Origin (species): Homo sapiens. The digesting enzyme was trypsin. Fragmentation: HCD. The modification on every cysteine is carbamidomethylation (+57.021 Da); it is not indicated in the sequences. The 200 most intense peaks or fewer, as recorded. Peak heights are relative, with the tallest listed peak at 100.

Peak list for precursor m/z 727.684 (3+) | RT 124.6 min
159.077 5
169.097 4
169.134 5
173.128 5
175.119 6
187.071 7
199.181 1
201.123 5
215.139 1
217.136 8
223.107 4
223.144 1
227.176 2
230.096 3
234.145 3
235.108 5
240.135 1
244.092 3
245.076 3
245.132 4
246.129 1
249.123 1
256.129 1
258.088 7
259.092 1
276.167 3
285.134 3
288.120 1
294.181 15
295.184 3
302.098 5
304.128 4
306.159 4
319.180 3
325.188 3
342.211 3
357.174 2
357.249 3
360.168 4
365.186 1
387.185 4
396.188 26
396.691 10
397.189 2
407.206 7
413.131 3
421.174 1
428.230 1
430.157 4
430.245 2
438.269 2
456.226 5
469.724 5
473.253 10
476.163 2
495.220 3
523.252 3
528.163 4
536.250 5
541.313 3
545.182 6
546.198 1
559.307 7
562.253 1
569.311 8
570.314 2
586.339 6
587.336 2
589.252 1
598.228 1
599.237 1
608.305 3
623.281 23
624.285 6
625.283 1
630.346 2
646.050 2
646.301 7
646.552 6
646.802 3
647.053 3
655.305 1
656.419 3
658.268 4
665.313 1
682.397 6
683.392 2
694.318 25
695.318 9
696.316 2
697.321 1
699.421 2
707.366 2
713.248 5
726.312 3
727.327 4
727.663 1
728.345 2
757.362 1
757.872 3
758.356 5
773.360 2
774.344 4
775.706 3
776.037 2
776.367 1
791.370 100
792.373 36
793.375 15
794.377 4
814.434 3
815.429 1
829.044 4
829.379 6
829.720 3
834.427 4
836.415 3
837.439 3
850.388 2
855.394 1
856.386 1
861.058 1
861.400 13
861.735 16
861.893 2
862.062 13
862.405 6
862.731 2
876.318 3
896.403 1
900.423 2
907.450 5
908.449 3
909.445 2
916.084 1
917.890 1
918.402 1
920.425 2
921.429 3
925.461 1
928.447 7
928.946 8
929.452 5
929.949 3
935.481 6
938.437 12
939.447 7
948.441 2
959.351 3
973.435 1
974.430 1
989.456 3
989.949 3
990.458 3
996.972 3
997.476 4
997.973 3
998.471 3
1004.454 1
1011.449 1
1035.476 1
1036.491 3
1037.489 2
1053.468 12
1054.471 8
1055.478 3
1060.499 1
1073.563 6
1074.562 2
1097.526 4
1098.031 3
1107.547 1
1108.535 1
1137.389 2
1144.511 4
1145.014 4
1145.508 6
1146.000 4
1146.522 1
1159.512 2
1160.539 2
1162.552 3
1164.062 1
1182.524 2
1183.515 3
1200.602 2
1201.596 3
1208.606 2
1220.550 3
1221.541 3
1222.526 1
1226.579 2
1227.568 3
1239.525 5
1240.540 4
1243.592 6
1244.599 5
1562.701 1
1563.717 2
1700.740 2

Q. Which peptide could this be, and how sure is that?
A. [Carbamyl]-IMGKILDQGEDFPASEMTR [almost certain]

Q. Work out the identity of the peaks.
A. 175.119 [y1], 276.167 [y2], 407.206 [y3], 536.250 [y4], 623.281 [y5], 694.318 [y6], 791.370 [y7], 396.188 [y7++], 938.437 [y8], 469.724 [y8++], 1053.468 [y9], 1239.525 [y11], 473.253 [b4], 586.339 [b5], 699.421 [b6], 1243.592 [b11], 773.360 [y7-H2O], 774.344 [y7-NH3], 387.185 [y7-H2O++], 920.425 [y8-H2O], 1004.454 [y18-NH3++], 456.226 [b4-NH3], 569.311 [b5-NH3], 682.397 [b6-NH3], 1226.579 [b11-NH3], 159.077 [internal-AS], 169.097 [internal-PA], 187.071 [internal-GE], 199.181 [internal-IL-CO], 227.176 [internal-IL], 244.092 [internal-DQ], 245.076 [internal-ED], 256.129 [internal-PAS], 288.120 [internal-ASE], 302.098 [internal-GED], 357.174 [internal-LDQ], 430.157 [internal-DQGE], 430.245 [internal-MGKI], 396.691 [y7++ isotope], 397.189 [y7++ 2nd isotope], 570.314 [b5-NH3 isotope], 624.285 [y5 isotope], 625.283 [y5 2nd isotope], 695.318 [y6 isotope], 696.316 [y6 2nd isotope], 697.321 [y6 3rd isotope], 792.373 [y7 isotope], 793.375 [y7 2nd isotope], 794.377 [y7 3rd isotope], 939.447 [y8 isotope], 1054.471 [y9 isotope], 1055.478 [y9 2nd isotope], 1240.540 [y11 isotope], 1244.599 [b11 isotope]

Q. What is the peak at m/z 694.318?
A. m/z 694.318 is due to y6, that is, the last 6 residues (ASEMTR), charge 1+.

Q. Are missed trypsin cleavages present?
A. The count is 1, after K4.

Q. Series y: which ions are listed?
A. y1, y2, y3, y4, y5, y6, y7, y8, y9 and y11.